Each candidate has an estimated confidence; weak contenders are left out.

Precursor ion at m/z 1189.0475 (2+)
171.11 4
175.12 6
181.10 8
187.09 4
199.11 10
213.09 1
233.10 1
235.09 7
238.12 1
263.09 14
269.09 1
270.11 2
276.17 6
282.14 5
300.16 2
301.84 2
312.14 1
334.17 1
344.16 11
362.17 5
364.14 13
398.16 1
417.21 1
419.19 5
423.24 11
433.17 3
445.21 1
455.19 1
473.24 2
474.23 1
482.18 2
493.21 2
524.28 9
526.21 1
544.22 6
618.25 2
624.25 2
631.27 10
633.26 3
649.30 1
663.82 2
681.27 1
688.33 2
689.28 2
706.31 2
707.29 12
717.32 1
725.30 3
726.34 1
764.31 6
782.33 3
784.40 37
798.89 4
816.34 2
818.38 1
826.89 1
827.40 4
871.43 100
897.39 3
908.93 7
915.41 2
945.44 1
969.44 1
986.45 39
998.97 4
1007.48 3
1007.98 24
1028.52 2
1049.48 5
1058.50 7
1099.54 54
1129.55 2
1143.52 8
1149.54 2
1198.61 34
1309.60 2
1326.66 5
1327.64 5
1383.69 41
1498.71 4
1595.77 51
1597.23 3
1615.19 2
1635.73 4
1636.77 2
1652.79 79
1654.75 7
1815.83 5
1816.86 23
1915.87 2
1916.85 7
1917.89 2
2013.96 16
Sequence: MMTPTYGPDGQVLDSPYTFTR [very strong, 99%]
PTMs: none; Elemental formula: C105H157N25O34S2; Error: +1.6 ppm; Intensity explained: 79%; Cleavages seen: 17 of 20; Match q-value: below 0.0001; Species: Sordaria macrospora; Order taken from the database: P4-T5, P16-Y17
Fragment assignments:
ion	m/z
y1	175.12
y2	276.17
y3	423.24
y4	524.28
y6	784.40
y7	871.43
y8	986.45
y9	1099.54
y10	1198.61
y11	1326.66
y12	1383.69
y13	1498.71
y14	1595.77
y15	1652.79
y15 2+	826.89
y16	1815.83
y18	2013.96
y18 2+	1007.48
b2	263.09
b3	364.14
b6	725.30
b7	782.33
y8-NH3	969.44
y15-NH3 2+	818.38
y18-NH3 2+	998.97
y19-NH3 2+	1049.48
b5-H2O	544.22
b6-H2O	707.29
b7-H2O	764.31
a2	235.09
internal TP-H2O	181.10
internal TP	199.11
internal PD	213.09
internal MT	233.10
internal GPD	270.11
internal TPT-H2O	282.14
internal TPT	300.16
internal PTY-H2O	344.16
internal PTY	362.17
internal PDGQ	398.16
internal PTYG	419.19
internal YGPD	433.17
internal PTYGPD	631.27

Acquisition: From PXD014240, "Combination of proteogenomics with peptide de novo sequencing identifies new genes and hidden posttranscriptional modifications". The origin of the sample is Sordaria macrospora. Sample details: strain: R19027 (wild type); genotype: wild type; genome: PRJNA391581; material: mycelium; time: 7 days; medium: BMM liquid medium; method: trypsin digestion, pH 8. The peptides come from proteins digested with trypsin.